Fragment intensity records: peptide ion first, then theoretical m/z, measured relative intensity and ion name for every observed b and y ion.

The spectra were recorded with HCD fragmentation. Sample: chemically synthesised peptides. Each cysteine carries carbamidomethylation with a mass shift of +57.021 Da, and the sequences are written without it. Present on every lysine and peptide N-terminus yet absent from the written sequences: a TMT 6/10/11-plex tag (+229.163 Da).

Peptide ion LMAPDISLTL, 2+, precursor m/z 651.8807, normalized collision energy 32
1) 132.102/7% = y1
2) 233.150/66% = y2
3) 343.254/14% = b1
4) 346.234/2% = y3
5) 474.295/15% = b2
6) 545.332/76% = b3
7) 642.385/1% = b4
8) 757.412/100% = b5
9) 870.496/36% = b6
10) 957.528/67% = b7
11) 1070.612/16% = b8
12) 1171.659/1% = b9

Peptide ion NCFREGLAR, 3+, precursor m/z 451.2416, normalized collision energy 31
1) 175.119/100% = y1
2) 246.156/20% = y2
3) 344.213/23% = b1
4) 351.206/5% = y6++
5) 359.240/13% = y3
6) 404.210/21% = b4++
7) 416.262/57% = y4
8) 424.741/7% = y7++
9) 468.732/11% = b5++
10) 497.242/23% = b6++
11) 504.244/61% = b2
12) 504.756/10% = y8++
13) 545.304/63% = y5
14) 553.784/65% = b7++
15) 589.303/72% = b8++
16) 651.312/17% = b3

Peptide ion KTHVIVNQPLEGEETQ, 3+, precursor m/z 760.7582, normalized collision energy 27
1) 147.076/37% = y1
2) 248.124/53% = y2
3) 377.167/5% = y3
4) 413.271/4% = b3++
5) 462.805/11% = b4++
6) 506.209/1% = y4
7) 519.347/14% = b5++
8) 563.231/5% = y5
9) 568.881/14% = b6++
10) 587.428/1% = b1
11) 625.903/18% = b7++
12) 689.932/100% = b8++
13) 692.273/4% = y6
14) 738.459/7% = b9++
15) 795.001/29% = b10++
16) 825.535/1% = b3
17) 859.522/32% = b11++
18) 888.033/8% = b12++
19) 902.410/5% = y8
20) 924.603/2% = b4
21) 952.554/20% = b13++
22) 1017.075/23% = b14++
23) 1037.687/2% = b5
24) 1067.599/6% = b15++
25) 1136.756/2% = b6
26) 1250.798/2% = b7
27) 1378.857/3% = b8

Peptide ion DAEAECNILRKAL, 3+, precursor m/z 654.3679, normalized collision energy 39
1) 132.102/6% = y1
2) 203.139/2% = y2
3) 345.197/100% = b1
4) 358.753/4% = y4++
5) 415.295/7% = y5++
6) 416.234/20% = b2
7) 471.837/6% = y6++
8) 545.277/54% = b3
9) 560.397/28% = y3
10) 608.873/22% = y8++
11) 616.314/48% = b4
12) 673.395/4% = y9++
13) 701.353/9% = b10++
14) 708.913/18% = y10++
15) 716.498/4% = y4
16) 745.357/45% = b5
17) 773.435/5% = y11++
18) 808.953/23% = y12++
19) 829.582/3% = y5
20) 905.387/12% = b6
21) 1019.430/22% = b7
22) 1132.514/6% = b8

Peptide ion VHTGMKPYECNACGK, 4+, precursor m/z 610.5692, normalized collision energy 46
1) 233.652/14% = b2++
2) 284.176/10% = b3++
3) 297.168/4% = y3++
4) 312.687/29% = b4++
5) 329.239/49% = b1
6) 371.560/21% = b6+++
7) 376.276/39% = y1
8) 378.207/3% = b5++
9) 433.297/100% = y2
10) 458.265/2% = b8+++
11) 466.298/33% = b2
12) 556.836/55% = b6++
13) 567.345/6% = b3
14) 593.328/54% = y3
15) 624.367/16% = b4
16) 664.365/14% = y4
17) 686.894/5% = b8++
18) 751.416/8% = b9++
19) 755.407/12% = b5
20) 778.408/5% = y5

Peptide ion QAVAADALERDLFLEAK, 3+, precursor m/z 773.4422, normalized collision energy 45
1) 120.081/38% = imm F
2) 358.229/100% = b1
3) 376.276/72% = y1
4) 429.266/87% = b2
5) 447.313/53% = y2
6) 528.334/68% = b3
7) 576.355/35% = y3
8) 599.371/47% = b4
9) 610.864/8% = y8++
10) 627.854/2% = b10++
11) 670.409/20% = b5
12) 675.385/2% = y9++
13) 685.367/8% = b11++
14) 689.440/30% = y4
15) 741.909/8% = b12++
16) 785.435/86% = b6
17) 815.444/5% = b13++
18) 836.508/16% = y5
19) 856.473/52% = b7
20) 871.986/2% = b14++
21) 936.507/3% = b15++
22) 949.592/12% = y6
23) 969.557/12% = b8
24) 981.049/4% = y16++
25) 1064.619/10% = y7
26) 1098.599/7% = b9

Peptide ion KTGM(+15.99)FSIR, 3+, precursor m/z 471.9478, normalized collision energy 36
1) 175.119/100% = y1
2) 288.203/11% = y2
3) 294.218/17% = b1++
4) 344.742/11% = b2++
5) 373.252/20% = b3++
6) 375.235/7% = y3
7) 446.770/20% = b4++
8) 520.304/16% = b5++
9) 522.303/21% = y4
10) 563.820/19% = b6++
11) 827.408/1% = y7
12) 1039.601/11% = b5

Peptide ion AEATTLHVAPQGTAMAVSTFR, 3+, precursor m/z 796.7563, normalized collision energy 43
1) 175.119/36% = y1
2) 301.207/8% = b1
3) 322.187/6% = y2
4) 423.235/3% = y3
5) 430.250/23% = b2
6) 477.266/16% = b7++
7) 501.287/20% = b3
8) 510.267/13% = y4
9) 562.319/4% = b9++
10) 602.335/33% = b4
11) 609.336/4% = y5
12) 680.373/7% = y6
13) 703.382/100% = b5
14) 811.413/7% = y7
15) 816.466/66% = b6
16) 882.450/7% = y8
17) 953.525/4% = b7
18) 983.498/4% = y9
19) 1040.519/11% = y10
20) 1052.594/3% = b8
21) 1168.578/7% = y11
22) 1265.631/19% = y12
23) 1336.668/14% = y13
24) 1435.736/4% = y14

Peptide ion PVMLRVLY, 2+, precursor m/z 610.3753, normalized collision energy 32
1) 182.081/17% = y1
2) 295.165/25% = y2
3) 413.762/24% = b5++
4) 426.291/8% = b2
5) 463.296/41% = b6++
6) 519.838/100% = b7++
7) 557.332/18% = b3
8) 670.416/6% = b4
9) 794.459/14% = y6
10) 893.528/7% = y7

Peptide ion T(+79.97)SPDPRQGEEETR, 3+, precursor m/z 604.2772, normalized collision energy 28
1) 276.167/2% = y2
2) 411.184/1% = b1
3) 551.268/100% = y9++
4) 710.296/28% = b4